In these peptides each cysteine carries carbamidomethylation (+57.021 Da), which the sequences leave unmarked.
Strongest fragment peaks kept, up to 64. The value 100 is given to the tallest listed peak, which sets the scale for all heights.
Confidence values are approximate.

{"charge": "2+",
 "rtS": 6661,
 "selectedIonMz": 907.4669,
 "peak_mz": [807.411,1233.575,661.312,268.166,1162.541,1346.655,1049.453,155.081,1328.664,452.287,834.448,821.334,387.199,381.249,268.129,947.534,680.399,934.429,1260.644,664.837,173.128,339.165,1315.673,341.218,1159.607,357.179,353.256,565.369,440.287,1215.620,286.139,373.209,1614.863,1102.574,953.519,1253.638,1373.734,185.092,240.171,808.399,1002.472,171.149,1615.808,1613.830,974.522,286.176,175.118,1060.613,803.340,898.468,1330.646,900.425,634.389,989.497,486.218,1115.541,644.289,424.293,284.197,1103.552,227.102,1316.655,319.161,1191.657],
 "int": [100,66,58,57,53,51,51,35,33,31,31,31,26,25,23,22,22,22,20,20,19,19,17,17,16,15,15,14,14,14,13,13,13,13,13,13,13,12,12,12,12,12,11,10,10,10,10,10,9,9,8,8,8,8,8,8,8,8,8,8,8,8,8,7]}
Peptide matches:
1. SIPGILALDLCPSDTNK 0.99
Modified residues: only the fixed ones | Molecular formula: C78H132N20O27S | Calculated monoisotopic mass: 1812.9292 Da | Precursor error: -5.5 ppm | Bonds covered: 8 of 16 | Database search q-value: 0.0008 | Stretches of unproven order: S1-I2, P3-I5, P12-K17
Peak identities: 155.081: int(PG), 173.128: a(2), 185.092: int(PS), 268.166: int(IPG), 284.197: int(GIL), 381.249: int(IPGI), 452.287: int(PGILA), 565.369: int(PGILAL), 634.389: b(7)-H2O, 644.289: y(6)-NH3, 661.312: y(6), 803.340: y(7)-H2O, 807.411: y(15)++, 821.334: y(7), 898.468: p-H2O++, 934.429: y(8), 1049.453: y(9), 1162.541: y(10), 1233.575: y(11), 1328.664: y(12)-H2O, 1346.655: y(12), 1613.830: y(15)

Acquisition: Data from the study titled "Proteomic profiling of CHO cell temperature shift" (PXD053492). The sample is from Cricetulus griseus. The sample: strain: CHO-K1 (monoclonal antibody producing); material: cells; medium: SFM-II; treatment: temperature shift to 31 °C. Proteins were proteolysed with trypsin. Run on Orbitrap Eclipse, fragmented with HCD.